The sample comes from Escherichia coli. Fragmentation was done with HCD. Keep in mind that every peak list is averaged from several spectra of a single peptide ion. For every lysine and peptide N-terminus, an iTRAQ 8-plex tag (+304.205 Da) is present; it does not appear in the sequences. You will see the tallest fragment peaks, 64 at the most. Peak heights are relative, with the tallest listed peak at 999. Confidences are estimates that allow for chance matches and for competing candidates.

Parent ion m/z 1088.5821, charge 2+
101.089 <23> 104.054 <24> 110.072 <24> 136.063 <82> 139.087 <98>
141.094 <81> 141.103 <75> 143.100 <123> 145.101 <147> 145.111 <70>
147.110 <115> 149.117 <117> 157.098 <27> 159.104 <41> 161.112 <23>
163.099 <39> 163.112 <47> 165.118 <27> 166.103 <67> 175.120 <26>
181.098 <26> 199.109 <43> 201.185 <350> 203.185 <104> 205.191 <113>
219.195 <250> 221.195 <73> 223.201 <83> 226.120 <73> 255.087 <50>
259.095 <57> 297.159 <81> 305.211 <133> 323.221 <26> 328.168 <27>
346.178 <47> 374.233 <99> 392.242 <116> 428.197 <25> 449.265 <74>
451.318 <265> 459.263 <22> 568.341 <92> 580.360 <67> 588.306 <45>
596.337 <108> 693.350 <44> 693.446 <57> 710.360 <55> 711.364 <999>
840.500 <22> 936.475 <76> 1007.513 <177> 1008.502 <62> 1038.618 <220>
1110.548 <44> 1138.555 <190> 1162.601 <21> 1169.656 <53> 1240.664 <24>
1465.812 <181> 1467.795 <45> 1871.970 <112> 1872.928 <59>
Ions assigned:
m/z 451.318: y1
m/z 580.360: y2
m/z 693.446: y3
m/z 1038.618: y6
m/z 1169.656: y7
m/z 1465.812: y10
m/z 392.242: b1
m/z 449.265: b2
m/z 596.337: b3
m/z 711.364: b4
m/z 936.475: b6
m/z 1007.513: b7
m/z 1138.555: b8
m/z 693.350: b4-H2O
m/z 568.341: a3
m/z 1110.548: a8
m/z 181.098: internal-PT-H2O
m/z 199.109: internal-PT
m/z 226.120: internal-PQ
m/z 297.159: internal-PQA
m/z 328.168: internal-PTF-H2O
m/z 346.178: internal-PTF
m/z 428.197: internal-PQAM
m/z 459.263: internal-PTFL
m/z 588.306: internal-PTFLE
m/z 104.054: M immonium
m/z 305.211: tag ion
m/z 1008.502: b7 isotope
Best hit: SGFDPQAMPTFLEK
Chance of being right: 99%
Modifications: only the fixed ones | Elemental formula: C85[13C]14H154N22[15N]2O28S | Backbone bonds with an ion: 10 of 13 | Source protein: Beta-barrel assembly-enhancing protease (bepA, P66948) | Residues: 215-228 | Residues whose order the peaks leave open: P5-Q6, P9-F11